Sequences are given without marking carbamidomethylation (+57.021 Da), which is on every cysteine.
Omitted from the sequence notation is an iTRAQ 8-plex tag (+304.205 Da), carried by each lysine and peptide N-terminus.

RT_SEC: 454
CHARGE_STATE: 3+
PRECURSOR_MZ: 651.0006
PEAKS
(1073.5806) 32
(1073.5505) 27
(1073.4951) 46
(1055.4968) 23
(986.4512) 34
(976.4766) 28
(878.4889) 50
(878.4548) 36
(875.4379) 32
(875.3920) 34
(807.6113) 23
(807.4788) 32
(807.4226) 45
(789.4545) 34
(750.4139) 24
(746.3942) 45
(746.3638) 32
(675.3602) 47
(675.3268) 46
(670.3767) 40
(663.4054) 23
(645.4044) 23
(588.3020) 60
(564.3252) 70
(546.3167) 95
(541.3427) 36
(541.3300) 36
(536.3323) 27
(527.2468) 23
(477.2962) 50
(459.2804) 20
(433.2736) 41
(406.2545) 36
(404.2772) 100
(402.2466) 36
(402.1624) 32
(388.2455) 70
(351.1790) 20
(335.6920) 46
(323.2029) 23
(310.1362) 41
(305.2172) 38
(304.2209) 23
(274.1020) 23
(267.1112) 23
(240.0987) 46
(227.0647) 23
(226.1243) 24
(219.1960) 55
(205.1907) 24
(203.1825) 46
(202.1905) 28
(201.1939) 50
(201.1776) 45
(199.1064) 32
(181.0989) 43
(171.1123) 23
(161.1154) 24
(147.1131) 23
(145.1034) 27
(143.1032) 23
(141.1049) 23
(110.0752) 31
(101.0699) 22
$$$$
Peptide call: TASVSGAPTEASGEQVR
Chance of being right: 99%
Mass error: -8.3 ppm | Intensity explained: 28% | Bonds covered: 9 of 16 | Taxon: Rattus norvegicus | Observed mass: 1949.980 Da
Fragment assignments:
m/z 546.32: b3-H2O+
m/z 564.33: b3+
m/z 588.30: y5+
m/z 477.30: b2+
m/z 878.49: b7+
m/z 406.25: b1+
m/z 402.25: y3+
m/z 789.45: b6-H2O+
m/z 402.16: SGEQ internal
m/z 875.44: y8+
m/z 976.48: y9+
m/z 536.33: a3+
m/z 274.10: SGE internal
m/z 663.41: b4+
m/z 1055.50: y10-H2O+
m/z 101.07: Imm-Q
m/z 459.28: b2-H2O+

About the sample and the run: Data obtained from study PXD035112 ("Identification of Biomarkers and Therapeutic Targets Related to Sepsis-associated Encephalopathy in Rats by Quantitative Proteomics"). Organism(s): Rattus norvegicus. Experimental condition: strain: Sprague-Dawley; material: whole brain tissue; time: 24 h after surgery; mixed groups: cecal ligation and puncture sepsis and sham surgery. Digestion of the proteins employed trypsin. Data were collected on TripleTOF 5600.